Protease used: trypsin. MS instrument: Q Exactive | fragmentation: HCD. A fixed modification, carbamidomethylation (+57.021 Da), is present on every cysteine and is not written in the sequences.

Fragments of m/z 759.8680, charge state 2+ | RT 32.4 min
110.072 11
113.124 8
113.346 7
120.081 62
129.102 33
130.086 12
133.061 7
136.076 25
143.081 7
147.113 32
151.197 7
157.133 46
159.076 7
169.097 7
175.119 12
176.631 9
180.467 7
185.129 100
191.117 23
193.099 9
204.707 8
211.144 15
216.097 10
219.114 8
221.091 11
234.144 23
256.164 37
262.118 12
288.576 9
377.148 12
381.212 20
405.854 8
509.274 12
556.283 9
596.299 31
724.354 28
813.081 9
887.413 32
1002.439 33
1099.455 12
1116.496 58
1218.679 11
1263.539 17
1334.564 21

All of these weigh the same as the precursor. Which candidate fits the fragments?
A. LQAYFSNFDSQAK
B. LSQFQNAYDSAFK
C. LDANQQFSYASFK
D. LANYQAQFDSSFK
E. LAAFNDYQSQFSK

E
Number of matched b and y ions: 1 for A, 1 for B, 2 for C, 3 for D and 12 for E.

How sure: 99%
Ion assignments: 147.113 -> y1 +K, 234.144 -> y2 +S, 381.212 -> y3 +F, 509.274 -> y4 +Q, 596.299 -> y5 +S, 724.354 -> y6 +Q, 887.413 -> y7 +Y, 1002.439 -> y8 +D, 1116.496 -> y9 +N, 1263.539 -> y10 +F, 185.129 -> b2 +LA, 256.164 -> b3 +A, 129.102 -> y1-H2O, 130.086 -> y1-NH3, 1099.455 -> y9-NH3, 157.133 -> a2, 143.081 -> int. AA, 191.117 -> int. AF-CO, 216.097 -> int. QS, 219.114 -> int. AF, 262.118 -> int. FN, 120.081 -> immonium F, 136.076 -> immonium Y